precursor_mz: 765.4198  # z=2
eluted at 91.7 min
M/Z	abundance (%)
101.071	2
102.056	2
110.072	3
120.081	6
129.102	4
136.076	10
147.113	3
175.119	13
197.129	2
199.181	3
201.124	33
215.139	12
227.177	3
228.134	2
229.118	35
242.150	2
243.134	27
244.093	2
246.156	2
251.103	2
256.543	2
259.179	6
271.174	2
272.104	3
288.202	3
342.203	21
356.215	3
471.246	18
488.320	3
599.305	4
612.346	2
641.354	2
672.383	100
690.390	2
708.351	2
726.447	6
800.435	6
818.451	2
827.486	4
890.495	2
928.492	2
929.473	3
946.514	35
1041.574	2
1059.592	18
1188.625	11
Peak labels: 672.383 = y5-H2O | 229.118 = b2 | 946.514 = y8 | 201.124 = a2 | 243.134 = int(LE) | 342.203 = b3 | 1059.592 = y9 | 471.246 = b4 | 175.119 = y1 | 215.139 = int(LE-CO) | 1188.625 = y10 | 800.435 = y6-H2O | 488.320 = y4 | 929.473 = y8-NH3 | 199.181 = int(IL-CO) | 356.215 = int(ILE) | 227.177 = int(IL) | 288.202 = y2 | 1041.574 = y9-H2O | 818.451 = y6 | 102.056 = E immonium | 928.492 = y8-H2O | 641.354 = b6 | 242.150 = int(IGA) | 690.390 = y5 | 271.174 = y2-NH3 | 101.071 = Q immonium
First choice: DILEIGAQW(ox)SILR, high
Modified residues: oxidation on W9 | Share of listed intensity explained: 85% | Taxon: Homo sapiens

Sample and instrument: Taxonomy: Homo sapiens. Formaldehyde cross-linking, lysis with bortezomib, anti-FLAG agarose pull-down, 3xFLAG peptide elution, decrosslinking in LDS buffer, short SDS-PAGE, in-gel trypsin digestion, LC-MS/MS on Q Exactive. The digest was prepared with trypsin. Note that the data were acquired on Q Exactive with HCD fragmentation.